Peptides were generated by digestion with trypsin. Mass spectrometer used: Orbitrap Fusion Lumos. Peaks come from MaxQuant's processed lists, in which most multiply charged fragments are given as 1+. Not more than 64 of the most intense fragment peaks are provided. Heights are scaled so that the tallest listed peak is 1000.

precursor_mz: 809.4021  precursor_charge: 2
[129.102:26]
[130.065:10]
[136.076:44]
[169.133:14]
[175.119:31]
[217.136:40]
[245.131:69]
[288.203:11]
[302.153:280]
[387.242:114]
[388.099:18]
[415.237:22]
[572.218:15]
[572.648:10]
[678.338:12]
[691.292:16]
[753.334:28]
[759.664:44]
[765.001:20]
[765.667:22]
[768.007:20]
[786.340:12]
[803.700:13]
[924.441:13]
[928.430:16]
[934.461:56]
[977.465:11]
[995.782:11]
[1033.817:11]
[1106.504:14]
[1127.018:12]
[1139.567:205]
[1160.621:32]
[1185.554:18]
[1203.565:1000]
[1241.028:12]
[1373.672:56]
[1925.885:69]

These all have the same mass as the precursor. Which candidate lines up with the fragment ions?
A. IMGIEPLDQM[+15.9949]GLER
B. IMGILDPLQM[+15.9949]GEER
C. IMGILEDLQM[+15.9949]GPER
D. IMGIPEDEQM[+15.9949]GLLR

Final answer: D, IMGIPEDEQM[+15.9949]GLLR. How many b and y ions does each candidate match? 7 for A, 6 for B, 6 for C and 9 for D.

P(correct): 99%
Matched peaks:
m/z 175.119: y1
m/z 217.136: a2
m/z 245.131: b2
m/z 288.203: y2
m/z 302.153: b3
m/z 387.242: a4
m/z 415.237: b4
m/z 678.338: y12-H2O(2+)
m/z 977.465: y8
m/z 1106.504: y9
m/z 1139.567: y10-CH4SO
m/z 1185.554: y10-H2O
m/z 1203.565: y10
m/z 1373.672: y12